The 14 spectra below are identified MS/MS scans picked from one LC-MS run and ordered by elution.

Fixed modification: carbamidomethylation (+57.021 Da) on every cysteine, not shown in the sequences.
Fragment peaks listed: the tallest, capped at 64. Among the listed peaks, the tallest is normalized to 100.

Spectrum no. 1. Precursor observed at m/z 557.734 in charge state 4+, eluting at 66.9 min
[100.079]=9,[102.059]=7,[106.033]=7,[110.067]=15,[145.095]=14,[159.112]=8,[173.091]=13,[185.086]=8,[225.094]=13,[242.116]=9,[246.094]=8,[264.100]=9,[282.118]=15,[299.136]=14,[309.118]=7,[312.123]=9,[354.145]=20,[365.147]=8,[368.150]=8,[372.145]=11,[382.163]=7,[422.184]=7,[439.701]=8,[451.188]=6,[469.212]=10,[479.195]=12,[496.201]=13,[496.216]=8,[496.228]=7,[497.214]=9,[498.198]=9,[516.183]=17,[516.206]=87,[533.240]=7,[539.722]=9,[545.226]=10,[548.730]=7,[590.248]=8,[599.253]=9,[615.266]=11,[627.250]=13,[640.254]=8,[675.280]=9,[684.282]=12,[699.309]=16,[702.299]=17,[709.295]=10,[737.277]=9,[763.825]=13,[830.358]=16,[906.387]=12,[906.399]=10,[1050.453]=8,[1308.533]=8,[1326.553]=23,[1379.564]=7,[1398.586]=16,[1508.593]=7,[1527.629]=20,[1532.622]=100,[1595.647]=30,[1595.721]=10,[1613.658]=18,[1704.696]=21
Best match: TEHTHSHHTEEAESVGSHSE
ID confidence: 0.90
Measured neutral mass: 2226.907 Da | Residues the ladder does not order: T1-H3, H5-H7, H8-E10, A12-E13, G16-S17, H18-E20
Annotated peaks: 282.118 int GSH | 299.136 y6-H2O++ | 354.145 y3-H2O+ | 368.150 b3+ | 372.145 y3+ | 451.188 b4-H2O+ | 469.212 b4+ | 498.198 y5-H2O+ | 516.206 y5+ | 590.248 b10-H2O++ | 599.253 b10++ | 615.266 y6+ | 675.280 b6-H2O+ | 684.282 y7-H2O+ | 702.299 y7+ | 763.825 b13++ | 830.358 b7+ | 1050.453 b9-H2O+ | 1308.533 b11-H2O+ | 1326.553 b11+ | 1379.564 b12-H2O+ | 1398.586 y13+ | 1508.593 b13-H2O+ | 1595.647 b14-H2O+ | 1613.658 b14+

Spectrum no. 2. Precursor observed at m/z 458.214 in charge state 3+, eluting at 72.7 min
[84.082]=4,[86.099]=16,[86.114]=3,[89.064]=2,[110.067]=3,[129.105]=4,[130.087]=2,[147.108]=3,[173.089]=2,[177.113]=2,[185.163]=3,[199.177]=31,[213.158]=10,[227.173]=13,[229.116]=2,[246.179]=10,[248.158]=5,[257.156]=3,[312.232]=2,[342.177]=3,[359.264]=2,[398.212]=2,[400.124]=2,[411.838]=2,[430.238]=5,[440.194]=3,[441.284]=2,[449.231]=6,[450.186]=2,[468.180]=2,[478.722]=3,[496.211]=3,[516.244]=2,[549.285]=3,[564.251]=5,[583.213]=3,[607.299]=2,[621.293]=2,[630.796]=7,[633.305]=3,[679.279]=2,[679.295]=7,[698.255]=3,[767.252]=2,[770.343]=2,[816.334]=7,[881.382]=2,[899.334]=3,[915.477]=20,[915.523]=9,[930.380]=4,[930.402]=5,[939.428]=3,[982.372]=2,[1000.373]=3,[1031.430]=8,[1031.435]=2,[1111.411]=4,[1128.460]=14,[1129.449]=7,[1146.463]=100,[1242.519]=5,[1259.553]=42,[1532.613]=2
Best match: IIDTNHDDSNTK
ID confidence: 0.99
Measured neutral mass: 1371.620 Da | Residues the ladder does not order: S9-N10, T11-K12
Annotated peaks: 86.099 immonium L/I | 130.087 y1-NH3+ | 173.089 y3-NH3++ | 199.177 a2+ | 227.173 b2+ | 229.116 int ID | 248.158 y2+ | 449.231 y4+ | 468.180 int DTNH | 564.251 y5+ | 679.295 y6+ | 816.334 y7+ | 930.380 y8+ | 1031.435 y9+ | 1128.460 y10-H2O+ | 1129.449 y10-NH3+ | 1146.463 y10+ | 1242.519 y11-NH3+ | 1259.553 y11+

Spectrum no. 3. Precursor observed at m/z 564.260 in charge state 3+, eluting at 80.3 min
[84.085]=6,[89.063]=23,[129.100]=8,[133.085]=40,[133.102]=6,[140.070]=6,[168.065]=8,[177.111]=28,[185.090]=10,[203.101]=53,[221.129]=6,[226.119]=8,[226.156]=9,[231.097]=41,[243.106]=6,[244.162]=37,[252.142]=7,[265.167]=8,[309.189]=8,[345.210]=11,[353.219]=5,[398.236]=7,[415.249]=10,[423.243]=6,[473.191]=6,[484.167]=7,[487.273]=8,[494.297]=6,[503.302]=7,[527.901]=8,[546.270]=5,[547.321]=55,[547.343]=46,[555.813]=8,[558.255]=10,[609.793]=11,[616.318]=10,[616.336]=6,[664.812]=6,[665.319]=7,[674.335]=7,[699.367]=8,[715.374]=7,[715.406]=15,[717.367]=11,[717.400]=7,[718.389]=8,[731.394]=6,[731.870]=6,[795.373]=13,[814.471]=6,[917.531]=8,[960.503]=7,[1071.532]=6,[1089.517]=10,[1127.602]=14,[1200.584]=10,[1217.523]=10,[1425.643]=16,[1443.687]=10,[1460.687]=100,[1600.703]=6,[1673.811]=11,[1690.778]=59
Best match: TENQEEDKTEATAPK
ID confidence: 0.99
Measured neutral mass: 1689.758 Da | Residues the ladder does not order: N3-Q4, E10-A13, P14-K15
Annotated peaks: 129.100 y1-H2O+ | 203.101 a2+ | 226.156 y2-H2O+ | 231.097 b2+ | 244.162 y2+ | 398.236 y4-H2O+ | 423.243 y8++ | 473.191 b4+ | 558.255 precursor-H2O+++ | 609.793 y11++ | 616.336 y6+ | 664.812 y12-H2O++ | 665.319 y12-NH3++ | 699.367 y7-H2O+ | 717.367 y7+ | 795.373 y14++ | 960.503 y9+ | 1071.532 y10-H2O+ | 1200.584 y11-H2O+ | 1443.687 y13-NH3+ | 1460.687 y13+ | 1690.778 precursor+

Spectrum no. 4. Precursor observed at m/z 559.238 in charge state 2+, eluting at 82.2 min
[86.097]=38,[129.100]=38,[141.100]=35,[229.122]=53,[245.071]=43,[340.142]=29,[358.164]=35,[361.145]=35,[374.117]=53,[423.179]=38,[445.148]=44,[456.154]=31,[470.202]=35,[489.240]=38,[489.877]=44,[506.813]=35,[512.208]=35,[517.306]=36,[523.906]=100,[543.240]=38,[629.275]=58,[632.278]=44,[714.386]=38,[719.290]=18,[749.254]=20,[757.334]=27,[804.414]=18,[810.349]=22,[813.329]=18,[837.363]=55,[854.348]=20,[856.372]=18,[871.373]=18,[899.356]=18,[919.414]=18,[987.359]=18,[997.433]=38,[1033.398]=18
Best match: LDEEAAQNNN
ID confidence: 0.99
Measured neutral mass: 1116.461 Da | Residues the ladder does not order: L1-D2, E4-A6
Annotated peaks: 86.097 immonium L/I | 229.122 b2+ | 358.164 b3+ | 361.145 y3+ | 374.117 int DEE | 629.275 b6+ | 757.334 b7+ | 854.348 b8-NH3+ | 871.373 b8+ | 987.359 y9-NH3+

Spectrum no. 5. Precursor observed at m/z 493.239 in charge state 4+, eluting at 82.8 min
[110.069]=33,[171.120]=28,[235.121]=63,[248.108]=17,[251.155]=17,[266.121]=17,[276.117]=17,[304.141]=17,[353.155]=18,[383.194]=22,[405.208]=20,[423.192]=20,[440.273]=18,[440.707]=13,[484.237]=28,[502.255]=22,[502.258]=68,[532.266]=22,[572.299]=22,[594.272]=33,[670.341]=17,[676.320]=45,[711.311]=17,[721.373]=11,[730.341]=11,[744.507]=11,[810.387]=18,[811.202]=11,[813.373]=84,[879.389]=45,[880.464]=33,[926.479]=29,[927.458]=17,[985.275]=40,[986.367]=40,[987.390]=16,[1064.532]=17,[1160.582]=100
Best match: TAHQSSPTPHIHSSPTER
ID confidence: 0.90
Measured neutral mass: 1968.927 Da | Residues the ladder does not order: T1-T8, T16-R18
Annotated peaks: 110.069 immonium H | 266.121 int HQ | 353.155 int HQS | 383.194 int SPTP | 405.208 y3+ | 502.258 y4+ | 532.266 y9++ | 594.272 b6-H2O+ | 676.320 y6+ | 810.387 b8+ | 813.373 y7+ | 926.479 y8+ | 1160.582 y10+

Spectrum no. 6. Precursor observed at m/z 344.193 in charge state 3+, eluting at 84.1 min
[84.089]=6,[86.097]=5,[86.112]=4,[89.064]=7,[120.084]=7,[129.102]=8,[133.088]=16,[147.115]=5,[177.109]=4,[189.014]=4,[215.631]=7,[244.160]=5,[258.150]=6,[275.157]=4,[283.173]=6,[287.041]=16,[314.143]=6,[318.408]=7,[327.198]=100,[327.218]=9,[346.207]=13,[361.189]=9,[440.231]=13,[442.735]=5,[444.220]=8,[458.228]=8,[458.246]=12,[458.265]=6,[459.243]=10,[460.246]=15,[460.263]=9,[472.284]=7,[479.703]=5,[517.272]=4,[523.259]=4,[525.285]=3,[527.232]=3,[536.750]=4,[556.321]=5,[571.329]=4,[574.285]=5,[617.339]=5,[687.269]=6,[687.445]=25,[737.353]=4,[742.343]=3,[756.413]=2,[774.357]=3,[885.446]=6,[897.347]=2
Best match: KMTPLNAQK
ID confidence: 0.98
Measured neutral mass: 1029.557 Da | Residues the ladder does not order: K1-T3
Annotated peaks: 86.097 immonium L/I | 129.102 y1-H2O+ | 147.115 y1+ | 314.143 int NAQ | 346.207 y3+ | 361.189 b3+ | 440.231 b4-H2O+ | 442.735 b8++ | 458.246 b4+ | 460.246 y4+ | 571.329 b5+ | 756.413 b7+ | 885.446 y8-NH3+

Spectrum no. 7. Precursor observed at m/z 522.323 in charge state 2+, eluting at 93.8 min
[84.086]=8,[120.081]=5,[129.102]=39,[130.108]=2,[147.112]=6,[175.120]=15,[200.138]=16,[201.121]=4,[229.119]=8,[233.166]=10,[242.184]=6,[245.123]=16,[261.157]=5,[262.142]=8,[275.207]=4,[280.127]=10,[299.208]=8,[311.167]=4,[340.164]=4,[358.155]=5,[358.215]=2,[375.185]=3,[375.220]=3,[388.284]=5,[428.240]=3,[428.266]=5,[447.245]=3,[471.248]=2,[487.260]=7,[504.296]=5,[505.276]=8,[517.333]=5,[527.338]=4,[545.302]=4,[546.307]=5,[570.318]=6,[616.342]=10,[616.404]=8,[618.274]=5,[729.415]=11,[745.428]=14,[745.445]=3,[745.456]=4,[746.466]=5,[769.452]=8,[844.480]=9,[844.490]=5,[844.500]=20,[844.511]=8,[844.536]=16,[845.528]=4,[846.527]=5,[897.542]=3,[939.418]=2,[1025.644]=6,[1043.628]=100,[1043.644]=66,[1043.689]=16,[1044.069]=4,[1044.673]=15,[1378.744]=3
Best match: AKVEVELKK
ID confidence: 0.90
Measured neutral mass: 1042.631 Da | Residues the ladder does not order: A1-K2
Annotated peaks: 129.102 y1-H2O+ | 147.112 y1+ | 200.138 b2+ | 275.207 y2+ | 299.208 b3+ | 388.284 y3+ | 517.333 y4+ | 616.404 y5+ | 745.445 y6+ | 769.452 b7+ | 844.511 y7+ | 897.542 b8+ | 1043.644 precursor+

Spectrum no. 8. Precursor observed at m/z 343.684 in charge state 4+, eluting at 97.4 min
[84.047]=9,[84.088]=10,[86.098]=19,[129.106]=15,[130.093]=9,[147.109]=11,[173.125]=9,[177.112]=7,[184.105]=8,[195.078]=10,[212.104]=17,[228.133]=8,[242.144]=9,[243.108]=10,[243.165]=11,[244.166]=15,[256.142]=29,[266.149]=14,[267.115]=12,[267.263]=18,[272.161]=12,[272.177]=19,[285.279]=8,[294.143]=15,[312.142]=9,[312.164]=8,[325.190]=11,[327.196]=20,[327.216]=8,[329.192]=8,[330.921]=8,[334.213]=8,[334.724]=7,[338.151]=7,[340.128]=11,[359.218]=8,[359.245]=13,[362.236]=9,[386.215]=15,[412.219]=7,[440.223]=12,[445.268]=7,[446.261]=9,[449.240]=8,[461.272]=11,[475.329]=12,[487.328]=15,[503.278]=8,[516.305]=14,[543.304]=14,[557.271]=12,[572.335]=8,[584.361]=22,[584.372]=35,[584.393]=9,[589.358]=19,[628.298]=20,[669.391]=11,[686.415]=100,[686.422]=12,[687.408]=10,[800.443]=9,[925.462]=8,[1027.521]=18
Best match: ESLQNNPNLSKK
ID confidence: 0.90
Measured neutral mass: 1370.707 Da | Residues the ladder does not order: E1-N6, S10-K12
Annotated peaks: 86.098 immonium L/I | 362.236 y3+ | 449.240 y8-NH3++ | 475.329 y4+ | 572.335 y5-NH3+ | 589.358 y5+ | 669.391 y6-NH3+ | 686.422 y6+

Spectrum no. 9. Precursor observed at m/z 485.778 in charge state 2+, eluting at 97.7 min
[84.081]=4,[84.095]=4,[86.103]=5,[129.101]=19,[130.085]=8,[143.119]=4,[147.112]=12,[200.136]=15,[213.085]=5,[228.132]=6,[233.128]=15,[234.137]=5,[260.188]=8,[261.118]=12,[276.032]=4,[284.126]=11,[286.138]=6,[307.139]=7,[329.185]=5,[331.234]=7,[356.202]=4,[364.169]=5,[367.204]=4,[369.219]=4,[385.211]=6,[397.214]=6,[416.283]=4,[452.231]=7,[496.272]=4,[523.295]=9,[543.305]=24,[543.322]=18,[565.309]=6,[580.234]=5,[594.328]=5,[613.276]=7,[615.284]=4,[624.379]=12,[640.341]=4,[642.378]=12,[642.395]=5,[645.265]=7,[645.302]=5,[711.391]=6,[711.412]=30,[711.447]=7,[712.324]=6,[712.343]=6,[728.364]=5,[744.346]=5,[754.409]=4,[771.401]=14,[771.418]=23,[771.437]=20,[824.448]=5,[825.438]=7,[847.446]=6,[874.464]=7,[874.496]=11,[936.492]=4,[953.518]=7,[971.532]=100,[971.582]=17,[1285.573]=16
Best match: AKEVPDAIK
ID confidence: 0.98
Measured neutral mass: 969.541 Da | Residues the ladder does not order: A1-K2, P5-D6, A7-I8
Annotated peaks: 84.081 immonium K-NH3 | 129.101 y1-H2O+ | 130.085 y1-NH3+ | 147.112 y1+ | 200.136 b2+ | 329.185 b3+ | 331.234 y3+ | 543.322 y5+ | 624.379 y6-H2O+ | 640.341 b6+ | 642.378 y6+ | 754.409 y7-NH3+ | 771.418 y7+ | 824.448 b8+

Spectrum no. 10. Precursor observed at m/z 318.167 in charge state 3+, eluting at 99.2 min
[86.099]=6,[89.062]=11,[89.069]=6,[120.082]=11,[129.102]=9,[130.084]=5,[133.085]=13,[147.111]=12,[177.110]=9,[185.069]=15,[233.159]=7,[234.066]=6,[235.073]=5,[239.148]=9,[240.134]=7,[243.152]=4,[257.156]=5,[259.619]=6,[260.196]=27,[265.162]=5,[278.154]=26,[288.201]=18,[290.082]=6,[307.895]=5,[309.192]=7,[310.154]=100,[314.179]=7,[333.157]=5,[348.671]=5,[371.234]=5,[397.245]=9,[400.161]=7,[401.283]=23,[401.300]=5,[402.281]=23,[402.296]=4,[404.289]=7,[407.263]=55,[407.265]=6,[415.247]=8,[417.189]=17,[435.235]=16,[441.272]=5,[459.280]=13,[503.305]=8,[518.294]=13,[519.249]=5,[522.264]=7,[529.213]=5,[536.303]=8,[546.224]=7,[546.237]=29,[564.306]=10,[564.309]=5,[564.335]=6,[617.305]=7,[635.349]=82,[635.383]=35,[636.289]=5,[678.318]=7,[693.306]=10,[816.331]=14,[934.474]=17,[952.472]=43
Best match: KQCEFIK
ID confidence: 0.99
Measured neutral mass: 951.479 Da | Residues the ladder does not order: K1-Q2
Annotated peaks: 86.099 immonium L/I | 120.082 immonium F | 129.102 y1-H2O+ | 130.084 y1-NH3+ | 147.111 y1+ | 239.148 b2-H2O+ | 240.134 b2-NH3+ | 257.156 b2+ | 260.196 y2+ | 348.671 y5++ | 400.161 b3-NH3+ | 407.265 y3+ | 417.189 b3+ | 518.294 y4-H2O+ | 529.213 b4-NH3+ | 536.303 y4+ | 546.237 b4+ | 678.318 y5-H2O+ | 693.306 b5+

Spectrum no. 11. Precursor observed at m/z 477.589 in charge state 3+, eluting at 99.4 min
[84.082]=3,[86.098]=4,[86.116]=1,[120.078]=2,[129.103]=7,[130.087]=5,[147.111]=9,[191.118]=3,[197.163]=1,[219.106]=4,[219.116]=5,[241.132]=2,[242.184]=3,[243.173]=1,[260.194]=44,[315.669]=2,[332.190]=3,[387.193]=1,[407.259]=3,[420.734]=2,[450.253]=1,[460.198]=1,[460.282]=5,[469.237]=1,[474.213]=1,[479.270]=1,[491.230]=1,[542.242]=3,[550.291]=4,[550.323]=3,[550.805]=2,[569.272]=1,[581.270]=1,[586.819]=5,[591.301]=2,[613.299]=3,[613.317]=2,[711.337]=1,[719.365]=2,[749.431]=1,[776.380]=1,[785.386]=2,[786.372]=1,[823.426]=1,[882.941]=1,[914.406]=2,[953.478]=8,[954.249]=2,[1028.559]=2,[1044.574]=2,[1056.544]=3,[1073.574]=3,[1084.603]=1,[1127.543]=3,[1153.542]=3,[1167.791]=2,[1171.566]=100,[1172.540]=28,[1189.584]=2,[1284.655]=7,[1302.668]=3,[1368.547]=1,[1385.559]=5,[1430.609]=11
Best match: TRESRPISEDIK
ID confidence: 0.99
Measured neutral mass: 1429.745 Da | Residues the ladder does not order: T1-E3, P6-I7, S8-E9
Annotated peaks: 86.098 immonium L/I | 129.103 y1-H2O+ | 130.087 y1-NH3+ | 147.111 y1+ | 241.132 b2-NH3+ | 242.184 y2-H2O+ | 243.173 y2-NH3+ | 260.194 y2+ | 315.669 b5++ | 387.193 b3+ | 420.734 b7++ | 479.270 y8++ | 542.242 int PISED | 591.301 y5+ | 613.299 b5-NH3+ | 823.426 b7-NH3+ | 1044.574 y9+ | 1056.544 b9+ | 1153.542 b10-H2O+ | 1171.566 b10+ | 1284.655 b11+

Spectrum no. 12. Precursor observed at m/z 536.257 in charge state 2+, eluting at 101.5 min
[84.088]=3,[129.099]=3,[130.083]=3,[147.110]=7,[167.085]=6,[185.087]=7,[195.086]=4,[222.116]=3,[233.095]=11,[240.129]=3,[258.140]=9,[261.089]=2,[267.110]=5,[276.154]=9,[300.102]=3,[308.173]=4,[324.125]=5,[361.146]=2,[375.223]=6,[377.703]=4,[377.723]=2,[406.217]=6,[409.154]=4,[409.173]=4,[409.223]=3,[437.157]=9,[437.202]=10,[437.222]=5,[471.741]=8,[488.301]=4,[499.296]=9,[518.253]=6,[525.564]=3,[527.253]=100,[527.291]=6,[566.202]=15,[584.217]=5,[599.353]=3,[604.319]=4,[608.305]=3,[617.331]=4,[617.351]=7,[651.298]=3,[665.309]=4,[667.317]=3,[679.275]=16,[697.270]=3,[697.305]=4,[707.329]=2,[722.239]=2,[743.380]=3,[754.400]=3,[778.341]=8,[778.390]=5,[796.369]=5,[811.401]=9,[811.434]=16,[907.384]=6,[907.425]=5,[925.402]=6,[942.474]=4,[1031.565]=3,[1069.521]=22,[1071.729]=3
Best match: EMGHEIVEK
ID confidence: 0.99
Measured neutral mass: 1070.499 Da | Residues the ladder does not order: none
Annotated peaks: 147.110 y1+ | 195.086 int GH | 233.095 a2+ | 261.089 b2+ | 267.110 int HE | 276.154 y2+ | 300.102 b3-H2O+ | 375.223 y3+ | 377.703 y6++ | 406.217 y7++ | 437.157 b4-H2O+ | 471.741 y8++ | 488.301 y4+ | 527.253 precursor-H2O++ | 566.202 b5-H2O+ | 584.217 b5+ | 617.351 y5+ | 679.275 b6-H2O+ | 697.305 b6+ | 754.400 y6+ | 778.341 b7-H2O+ | 796.369 b7+ | 811.434 y7+ | 907.384 b8-H2O+ | 925.402 b8+ | 942.474 y8+

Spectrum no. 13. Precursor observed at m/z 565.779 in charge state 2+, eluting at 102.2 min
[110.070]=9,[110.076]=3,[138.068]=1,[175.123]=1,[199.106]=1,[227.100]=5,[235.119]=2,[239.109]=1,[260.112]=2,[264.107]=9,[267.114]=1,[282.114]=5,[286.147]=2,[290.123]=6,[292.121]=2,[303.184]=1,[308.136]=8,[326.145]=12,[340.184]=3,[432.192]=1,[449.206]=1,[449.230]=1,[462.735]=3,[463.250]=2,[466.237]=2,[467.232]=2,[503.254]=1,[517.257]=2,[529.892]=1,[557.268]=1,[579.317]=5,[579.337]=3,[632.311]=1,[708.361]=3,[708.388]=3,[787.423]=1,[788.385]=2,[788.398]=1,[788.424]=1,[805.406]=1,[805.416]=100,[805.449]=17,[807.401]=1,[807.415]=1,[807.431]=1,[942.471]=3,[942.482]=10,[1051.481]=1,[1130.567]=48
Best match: STHPEIYQR
ID confidence: 0.99
Measured neutral mass: 1129.543 Da | Residues the ladder does not order: S1-T2, Y7-R9
Annotated peaks: 110.070 immonium H | 199.106 int PE-CO | 227.100 int PE | 235.119 int HP | 286.147 y2-NH3+ | 308.136 b3-H2O+ | 326.145 b3+ | 340.184 int PEI | 449.206 y3-NH3+ | 462.735 y7-H2O++ | 466.237 y3+ | 557.268 precursor-NH3++ | 579.317 y4+ | 708.361 y5+ | 788.398 y6-NH3+ | 805.416 y6+ | 942.482 y7+

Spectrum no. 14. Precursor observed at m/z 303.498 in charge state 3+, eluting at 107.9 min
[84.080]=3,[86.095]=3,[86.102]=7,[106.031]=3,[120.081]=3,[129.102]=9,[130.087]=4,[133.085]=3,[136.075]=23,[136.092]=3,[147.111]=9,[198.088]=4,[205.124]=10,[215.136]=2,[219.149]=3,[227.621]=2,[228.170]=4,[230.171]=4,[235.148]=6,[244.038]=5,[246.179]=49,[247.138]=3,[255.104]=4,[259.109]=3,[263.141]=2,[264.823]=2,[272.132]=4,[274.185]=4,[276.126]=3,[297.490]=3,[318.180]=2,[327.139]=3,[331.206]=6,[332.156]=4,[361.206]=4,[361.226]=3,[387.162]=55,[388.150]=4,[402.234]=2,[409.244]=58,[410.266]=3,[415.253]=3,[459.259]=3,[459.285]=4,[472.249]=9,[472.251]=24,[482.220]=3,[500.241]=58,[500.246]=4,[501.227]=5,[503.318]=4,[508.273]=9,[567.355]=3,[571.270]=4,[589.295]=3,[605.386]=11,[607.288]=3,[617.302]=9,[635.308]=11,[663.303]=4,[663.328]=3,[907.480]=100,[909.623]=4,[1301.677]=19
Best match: DRDLYVK
ID confidence: 0.98
Measured neutral mass: 907.472 Da | Residues the ladder does not order: D1-R2
Annotated peaks: 84.080 immonium K-NH3 | 86.095 immonium L/I | 129.102 y1-H2O+ | 130.087 y1-NH3+ | 136.075 immonium Y | 147.111 y1+ | 205.124 y3++ | 228.170 y2-H2O+ | 246.179 y2+ | 255.104 b2-NH3+ | 272.132 b2+ | 297.490 precursor-H2O+++ | 332.156 b5++ | 387.162 b3+ | 409.244 y3+ | 472.249 a4+ | 500.246 b4+ | 635.308 a5+ | 663.303 b5+

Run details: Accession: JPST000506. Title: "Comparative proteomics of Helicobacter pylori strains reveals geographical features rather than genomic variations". The protein sample was treated with trypsin for digestion.